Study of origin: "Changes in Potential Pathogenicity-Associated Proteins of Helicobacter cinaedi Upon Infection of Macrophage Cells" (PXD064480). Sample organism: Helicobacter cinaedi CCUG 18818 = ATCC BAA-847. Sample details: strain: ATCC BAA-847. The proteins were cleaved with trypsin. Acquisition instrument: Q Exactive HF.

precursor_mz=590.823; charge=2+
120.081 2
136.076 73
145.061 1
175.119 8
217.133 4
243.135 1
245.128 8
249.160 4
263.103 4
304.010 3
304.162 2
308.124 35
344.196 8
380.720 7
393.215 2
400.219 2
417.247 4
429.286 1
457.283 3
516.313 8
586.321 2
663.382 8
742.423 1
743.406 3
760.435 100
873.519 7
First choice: SGYIPFVIER (confidence 0.99)
Modifications: none
Chemical formula: C56H85N13O15
Matched intensity: 95%
Backbone bonds with an ion: 8 of 9
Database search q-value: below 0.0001
From protein: ATP-dependent Clp protease proteolytic subunit (clpP, A0AAI8MLU8)
Residues: 2-11
Organism: Helicobacter cinaedi
Residues the ladder does not order: S1-G2
Fragment ions: 120.081 imm(F); 136.076 imm(Y); 145.061 b2; 175.119 y1; 217.133 internal PF-CO; 243.135 internal IE; 245.128 internal PF; 304.162 y2; 308.124 b3; 344.196 internal PFV; 380.720 y6++; 400.219 y3-NH3; 417.247 y3; 457.283 internal IPFV; 516.313 y4; 586.321 internal PFVIE; 663.382 y5; 742.423 y6-H2O; 743.406 y6-NH3; 760.435 y6; 873.519 y7